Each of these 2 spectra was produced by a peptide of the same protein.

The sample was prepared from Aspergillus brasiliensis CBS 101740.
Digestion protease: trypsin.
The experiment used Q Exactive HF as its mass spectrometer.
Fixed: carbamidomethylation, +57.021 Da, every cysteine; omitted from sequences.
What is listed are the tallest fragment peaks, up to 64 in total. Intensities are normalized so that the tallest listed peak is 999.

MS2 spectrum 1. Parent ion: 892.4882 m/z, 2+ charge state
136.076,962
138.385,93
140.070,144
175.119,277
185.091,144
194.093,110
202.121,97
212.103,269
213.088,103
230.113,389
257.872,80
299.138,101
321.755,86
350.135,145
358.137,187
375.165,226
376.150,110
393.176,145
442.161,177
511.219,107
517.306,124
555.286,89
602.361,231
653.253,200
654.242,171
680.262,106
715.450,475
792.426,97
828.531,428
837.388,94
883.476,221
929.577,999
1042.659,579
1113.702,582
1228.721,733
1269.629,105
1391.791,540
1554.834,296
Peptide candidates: {"QTYYDALTLINSLLR": "probable"}
Annotated peaks:
immonium Y: 136.076
y1: 175.119
a2: 202.121
b2-H2O: 212.103
b2-NH3: 213.088
b2: 230.113
int. YDA: 350.135
b3-H2O: 375.165
b3-NH3: 376.150
b3: 393.176
int. YYD: 442.161
y5: 602.361
b5-H2O: 653.253
b5-NH3: 654.242
y6: 715.450
y7: 828.531
b7-H2O: 837.388
precursor-H2O^2: 883.476
y8: 929.577
y9: 1042.659
y10: 1113.702
y11: 1228.721
y12: 1391.791
y13: 1554.834

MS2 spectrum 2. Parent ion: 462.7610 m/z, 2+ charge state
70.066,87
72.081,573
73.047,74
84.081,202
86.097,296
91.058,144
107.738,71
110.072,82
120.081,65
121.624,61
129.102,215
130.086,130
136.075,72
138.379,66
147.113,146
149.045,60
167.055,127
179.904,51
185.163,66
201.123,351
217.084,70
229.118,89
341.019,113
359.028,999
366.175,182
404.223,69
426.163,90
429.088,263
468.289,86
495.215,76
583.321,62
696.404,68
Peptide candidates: {"VELDHIAK": "confident"}
Annotated peaks:
immonium V: 72.081
immonium K-NH3: 84.081
immonium L/I: 86.097
immonium H: 110.072
y1-H2O: 129.102
y1-NH3: 130.086
y1: 147.113
a2: 201.123
b2: 229.118
int. LDH: 366.175
y7-H2O^2: 404.223
y4: 468.289
int. ELDH: 495.215
y5: 583.321
y6: 696.404

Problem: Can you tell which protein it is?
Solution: DM2 domain-containing protein (ASPBRDRAFT_155725, A0A1L9UG55).

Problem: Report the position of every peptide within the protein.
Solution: QTYYDALTLINSLLR (142-156), VELDHIAK (346-353).

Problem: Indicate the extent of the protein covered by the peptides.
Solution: Covered: 23 of 986 residues = 2%.